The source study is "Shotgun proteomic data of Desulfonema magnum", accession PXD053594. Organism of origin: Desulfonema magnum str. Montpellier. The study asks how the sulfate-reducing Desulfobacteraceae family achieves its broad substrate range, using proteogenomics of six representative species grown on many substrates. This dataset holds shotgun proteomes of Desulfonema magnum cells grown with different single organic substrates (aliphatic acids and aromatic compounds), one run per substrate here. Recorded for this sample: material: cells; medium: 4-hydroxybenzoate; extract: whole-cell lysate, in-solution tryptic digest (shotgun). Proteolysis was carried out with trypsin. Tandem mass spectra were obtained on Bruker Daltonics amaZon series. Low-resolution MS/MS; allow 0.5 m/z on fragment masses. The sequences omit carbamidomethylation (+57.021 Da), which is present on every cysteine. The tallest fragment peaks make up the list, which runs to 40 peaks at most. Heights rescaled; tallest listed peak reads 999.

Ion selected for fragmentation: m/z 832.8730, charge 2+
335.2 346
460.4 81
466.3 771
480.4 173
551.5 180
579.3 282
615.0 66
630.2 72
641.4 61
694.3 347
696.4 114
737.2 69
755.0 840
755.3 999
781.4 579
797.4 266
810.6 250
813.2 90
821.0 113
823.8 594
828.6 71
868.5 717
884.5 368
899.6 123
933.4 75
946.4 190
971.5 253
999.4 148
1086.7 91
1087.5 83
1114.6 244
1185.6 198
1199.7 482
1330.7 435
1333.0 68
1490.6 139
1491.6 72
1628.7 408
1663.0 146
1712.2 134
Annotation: 335.2 = y2 +CR; 466.3 = y3 +M; 579.3 = y4 +I; 694.3 = y5 +D; 781.4 = y6 +S; 868.5 = y7 +S; 999.4 = y8 +M; 1114.6 = y9 +D; 1185.6 = y10 +A; 755.3 = y13^2 +PLI; 480.4 = b5; 551.5 = b6 +A; 797.4 = b8 +DM; 884.5 = b9 +S; 971.5 = b10 +S; 1086.7 = b11 +D; 1199.7 = b12 +I; 1330.7 = b13 +M; 1490.6 = b14 +C; 823.8 = prec-H2O^2; 1491.6 = b14 13C
ID: GVPLIADMSSDIMCR (prob. 99%)
Molecular formula: C68H117N19O23S3 | Theoretical neutral mass: 1663.7732 Da | Intensity explained: 72% | Source protein: Phosphoserine aminotransferase (serC, A0A975BW58) | Taxon: Desulfonema magnum | Measured neutral mass: 1663.731 Da | Order not fixed by the main ion series: G1-V2, P3-I5